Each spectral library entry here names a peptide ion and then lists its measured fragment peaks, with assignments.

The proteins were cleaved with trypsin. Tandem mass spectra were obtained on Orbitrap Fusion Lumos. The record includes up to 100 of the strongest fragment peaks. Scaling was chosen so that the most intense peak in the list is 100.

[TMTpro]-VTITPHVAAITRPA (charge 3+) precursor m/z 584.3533
110.071 (53) (imm(H))
207.124 (18) (internal PH-CO)
209.140 (8) (internal HV-CO)
226.816 (36)
226.832 (12)
230.171 (8)
233.180 (6)
235.119 (23) (internal PH)
237.135 (10) (internal HV)
239.114 (5)
286.104 (4)
305.214 (22) (whole tag)
312.166 (15)
329.193 (12)
342.202 (17)
342.703 (54)
351.229 (29)
378.222 (29)
386.174 (12)
388.287 (16)
399.755 (10)
404.281 (24) (b1)
418.298 (17)
437.758 (6)
451.318 (15)
463.293 (18)
468.274 (15) (y9^2+)
477.291 (36) (b6^2+)
486.267 (19)
495.271 (6)
505.330 (45) (b2)
513.312 (11)
546.340 (10)
547.341 (30)
557.339 (9) (y5)
562.344 (9) (b8^2+)
581.362 (9)
588.292 (28)
618.413 (36) (b3)
628.376 (33) (y6)
665.405 (11)
666.410 (16)
675.435 (10)
683.410 (7)
684.402 (7)
687.359 (25)
699.414 (100) (y7)
701.452 (32) (b4-H2O)
718.458 (7)
719.461 (79) (b4)
735.400 (13)
753.448 (12)
798.482 (70) (y8)
800.017 (4)
824.406 (5)
824.483 (9)
825.419 (7)
825.498 (6)
852.508 (5)
882.510 (3)
907.521 (8)
925.532 (8)
935.540 (20) (y9)
994.667 (3)
997.496 (4)
999.579 (3)
1006.562 (5)
1010.573 (6)
1011.573 (8)
1012.574 (9)
1032.592 (36) (y10)
1068.547 (5)
1133.644 (8) (y11)
1169.584 (3)
1170.590 (4)
1314.677 (3)
1332.664 (5)
1347.770 (7) (y13)
1422.741 (3)
1442.894 (4)
1475.279 (3)
P(correct): 0.99

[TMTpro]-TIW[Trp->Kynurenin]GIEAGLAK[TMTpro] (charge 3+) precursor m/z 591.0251
143.118 (8)
212.103 (4)
213.066 (8)
221.085 (4)
222.123 (14)
225.043 (4)
226.812 (9)
226.828 (24)
230.170 (8)
239.095 (8)
258.109 (4) (internal EAG)
305.214 (8) (whole tag)
325.185 (3)
370.735 (3)
374.720 (6)
376.287 (3)
383.725 (3)
387.726 (3)
388.220 (3)
388.255 (3)
388.287 (6)
404.283 (9)
406.262 (24) (b1)
417.263 (14)
422.254 (5)
431.261 (13)
445.774 (5)
451.319 (72) (y1)
481.785 (6)
495.781 (5)
517.366 (14)
519.345 (53) (b2)
522.356 (100) (y2)
536.372 (46)
559.811 (6)
568.817 (4)
579.378 (4)
616.433 (9)
635.440 (13) (y3)
678.332 (2)
687.473 (9)
690.413 (3)
692.461 (40) (y4)
709.420 (15) (b3)
726.440 (3)
745.568 (3)
748.429 (17) (b4-H2O)
763.500 (13) (y5)
765.453 (3)
766.441 (48) (b4)
783.468 (4)
833.519 (3)
851.531 (7) (a5)
861.513 (10) (b5-H2O)
879.525 (17) (b5)
892.542 (4) (y6)
990.557 (4) (b6-H2O)
1008.569 (6) (b6)
1079.603 (3) (b7)
1118.620 (4) (b8-H2O)
1136.626 (8) (b8)
1155.962 (3)
1595.351 (2)
P(correct): 0.90